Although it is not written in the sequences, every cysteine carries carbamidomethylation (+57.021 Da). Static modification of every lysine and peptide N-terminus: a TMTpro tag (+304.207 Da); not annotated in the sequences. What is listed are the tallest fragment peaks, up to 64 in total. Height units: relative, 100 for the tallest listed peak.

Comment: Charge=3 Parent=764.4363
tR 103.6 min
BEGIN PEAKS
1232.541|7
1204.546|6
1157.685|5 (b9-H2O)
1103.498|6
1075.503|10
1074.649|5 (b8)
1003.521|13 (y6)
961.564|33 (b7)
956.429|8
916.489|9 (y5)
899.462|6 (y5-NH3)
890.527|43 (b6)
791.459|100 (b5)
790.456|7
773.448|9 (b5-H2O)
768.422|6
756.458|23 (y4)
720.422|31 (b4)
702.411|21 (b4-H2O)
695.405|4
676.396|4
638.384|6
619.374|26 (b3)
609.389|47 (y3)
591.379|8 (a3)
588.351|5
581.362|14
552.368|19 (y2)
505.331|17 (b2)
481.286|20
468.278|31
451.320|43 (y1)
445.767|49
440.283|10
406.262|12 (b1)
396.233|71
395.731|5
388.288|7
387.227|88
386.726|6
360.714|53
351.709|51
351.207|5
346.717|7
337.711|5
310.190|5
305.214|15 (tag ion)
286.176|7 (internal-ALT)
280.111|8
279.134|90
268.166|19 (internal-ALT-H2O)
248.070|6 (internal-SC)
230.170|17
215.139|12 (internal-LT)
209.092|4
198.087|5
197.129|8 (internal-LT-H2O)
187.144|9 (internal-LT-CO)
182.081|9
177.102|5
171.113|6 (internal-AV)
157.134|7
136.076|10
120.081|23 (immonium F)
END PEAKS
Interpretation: TVNTAVALTLSCFGTK
Assignment confidence: high, 99%
Modified residues: only the fixed ones
Chemical formula: C89[13C]14H173N21[15N]4O30S
Error: +0.8 ppm
Bond coverage: 14 of 15
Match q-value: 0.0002
Source protein: Arginase-1 (Arg1, P07824)
Residues: 292-307
Neutral mass: 2290.287 Da
Order taken from the database: T9-L10

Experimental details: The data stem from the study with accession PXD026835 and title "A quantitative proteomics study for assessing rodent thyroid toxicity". The sample is from Rattus norvegicus. Conditions of this sample: strain: Wistar (RjHan:WI), male; material: liver; fraction: 1. The enzyme used for digestion was trypsin. The instrument in this experiment was Q Exactive HF; ions were fragmented by HCD.